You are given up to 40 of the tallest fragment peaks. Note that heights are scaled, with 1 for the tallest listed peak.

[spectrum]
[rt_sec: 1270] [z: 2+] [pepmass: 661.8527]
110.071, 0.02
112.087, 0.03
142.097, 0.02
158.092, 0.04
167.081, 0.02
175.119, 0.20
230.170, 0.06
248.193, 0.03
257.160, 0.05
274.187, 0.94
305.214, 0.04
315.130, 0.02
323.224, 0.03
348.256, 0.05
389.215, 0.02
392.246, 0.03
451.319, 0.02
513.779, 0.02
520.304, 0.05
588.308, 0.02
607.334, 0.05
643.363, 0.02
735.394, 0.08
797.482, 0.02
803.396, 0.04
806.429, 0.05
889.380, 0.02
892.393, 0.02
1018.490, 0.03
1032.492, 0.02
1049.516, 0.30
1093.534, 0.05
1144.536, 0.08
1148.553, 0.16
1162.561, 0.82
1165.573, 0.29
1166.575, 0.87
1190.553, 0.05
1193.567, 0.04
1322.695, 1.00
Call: [TMTpro]-SQSQAQDVR
Reliability: 99%
Lower-ranked matches: none in contention
Modifications: a TMTpro tag on the N-terminus | Elemental formula: C47[13C]7H92N16[15N]2O20 | Monoisotopic mass: 1321.6911 Da | Backbone bonds with an ion: 8 of 8 | Protein match: Isocitrate dehydrogenase [NAD] subunit beta, mitochondrial (Idh3B, Q68FX0) | Protein positions: 36-44 | Organism: Rattus norvegicus | Specificity: one end was not made by the enzyme
Identified fragments: 112.09 immonium R-NH3 | 158.09 y1-NH3 | 175.12 y1 | 257.16 y2-NH3 | 274.19 y2 | 305.21 intact tag | 315.13 internal AQD | 389.22 y3 | 392.25 b1 | 520.30 b2 | 588.31 y5 | 607.33 b3 | 735.39 b4 | 803.40 y7 | 806.43 b5 | 1032.49 b7-NH3 | 1049.52 b7 | 1322.70 precursor

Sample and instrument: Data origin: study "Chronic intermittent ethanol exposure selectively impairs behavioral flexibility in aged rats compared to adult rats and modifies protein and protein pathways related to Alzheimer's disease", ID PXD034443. Sample from Rattus norvegicus. Experimental condition: material: hippocampus; time: aged (70 weeks old at start); extract: phosphopeptide enrichment; tmt mix: ethanol gavage and water gavage rats; fraction: 5. Protein cleavage by trypsin. Instrument = Q Exactive HF.